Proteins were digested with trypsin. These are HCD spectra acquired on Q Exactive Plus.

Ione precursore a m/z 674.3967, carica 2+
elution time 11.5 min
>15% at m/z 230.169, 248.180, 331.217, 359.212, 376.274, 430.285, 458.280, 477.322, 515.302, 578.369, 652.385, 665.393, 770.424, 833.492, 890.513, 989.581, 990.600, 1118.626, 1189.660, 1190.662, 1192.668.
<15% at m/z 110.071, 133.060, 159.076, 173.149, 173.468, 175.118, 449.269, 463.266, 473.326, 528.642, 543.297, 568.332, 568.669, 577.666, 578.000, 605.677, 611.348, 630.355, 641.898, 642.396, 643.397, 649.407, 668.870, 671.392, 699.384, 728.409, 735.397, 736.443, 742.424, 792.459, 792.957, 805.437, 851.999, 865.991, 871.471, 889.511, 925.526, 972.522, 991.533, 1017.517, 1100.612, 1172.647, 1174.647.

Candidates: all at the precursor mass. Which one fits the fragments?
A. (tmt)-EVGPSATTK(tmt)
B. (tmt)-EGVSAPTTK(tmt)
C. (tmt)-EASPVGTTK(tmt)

A, namely (tmt)-EVGPSATTK(tmt).

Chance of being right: 0.99
Peak assignments: int SA (159.076), whole tag (230.169), a1 (331.217), b1 (359.212), y1 (376.274), a2 (430.285), b2 (458.280), y2 (477.322), b3 (515.302), y3 (578.369), y4 (649.407), precursor-H2O++ (665.393), a5 (671.392), b5 (699.384), y5 (736.443), a6 (742.424), b6 (770.424), y6 (833.492), b7 (871.471), y7 (890.513), b8 (972.522), y8 (989.581)